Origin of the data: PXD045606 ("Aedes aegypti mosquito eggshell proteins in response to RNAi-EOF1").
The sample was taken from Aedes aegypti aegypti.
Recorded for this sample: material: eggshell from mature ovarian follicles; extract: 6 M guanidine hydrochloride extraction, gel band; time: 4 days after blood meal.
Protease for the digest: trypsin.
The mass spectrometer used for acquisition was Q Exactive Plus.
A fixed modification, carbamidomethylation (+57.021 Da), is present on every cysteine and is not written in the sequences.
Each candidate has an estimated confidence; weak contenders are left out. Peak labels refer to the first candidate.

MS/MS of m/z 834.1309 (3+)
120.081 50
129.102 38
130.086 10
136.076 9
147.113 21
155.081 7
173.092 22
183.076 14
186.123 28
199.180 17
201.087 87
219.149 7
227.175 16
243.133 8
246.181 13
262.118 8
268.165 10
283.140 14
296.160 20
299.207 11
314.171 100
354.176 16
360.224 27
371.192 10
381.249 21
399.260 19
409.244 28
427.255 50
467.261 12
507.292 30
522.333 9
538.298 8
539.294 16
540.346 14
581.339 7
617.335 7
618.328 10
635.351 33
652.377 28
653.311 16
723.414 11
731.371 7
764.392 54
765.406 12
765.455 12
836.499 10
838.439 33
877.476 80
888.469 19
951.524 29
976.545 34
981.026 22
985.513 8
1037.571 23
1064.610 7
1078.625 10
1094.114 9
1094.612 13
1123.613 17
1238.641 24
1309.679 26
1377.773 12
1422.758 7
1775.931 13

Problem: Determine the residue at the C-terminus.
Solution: K (lysine).

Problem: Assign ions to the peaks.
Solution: 147.113 -> y(1), 246.181 -> y(2), 360.224 -> y(3), 507.292 -> y(4), 635.351 -> y(5), 764.392 -> y(6), 877.476 -> y(7), 976.545 -> y(8), 1123.613 -> y(9), 1238.641 -> y(10), 1309.679 -> y(11), 1422.758 -> y(12), 1775.931 -> y(16), 888.469 -> y(16)^2, 981.026 -> y(18)^2, 1037.571 -> y(19)^2, 1094.114 -> y(20)^2, 201.087 -> b(2), 314.171 -> b(3), 427.255 -> b(4), 1078.625 -> b(11), 1377.773 -> b(14), 129.102 -> y(1)-H2O, 130.086 -> y(1)-NH3, 618.328 -> y(5)-NH3, 183.076 -> b(2)-H2O, 296.160 -> b(3)-H2O, 409.244 -> b(4)-H2O, 522.333 -> b(5)-H2O, 173.092 -> a(2), 399.260 -> a(4), 155.081 -> internal PG, 186.123 -> internal GK, 199.180 -> internal LI-CO, 227.175 -> internal LI, 243.133 -> internal LE, 262.118 -> internal FN, 283.140 -> internal PGQ, 299.207 -> internal LGK, 354.176 -> internal PGQA, 371.192 -> internal LEQ, 467.261 -> internal PGQAL, 538.298 -> internal PGQALA, 120.081 -> F immonium, 1094.612 -> y(20)^2 iso1

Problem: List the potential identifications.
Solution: EALILGKPGQALADFVLEQFNVK
Estimated confidence: 99%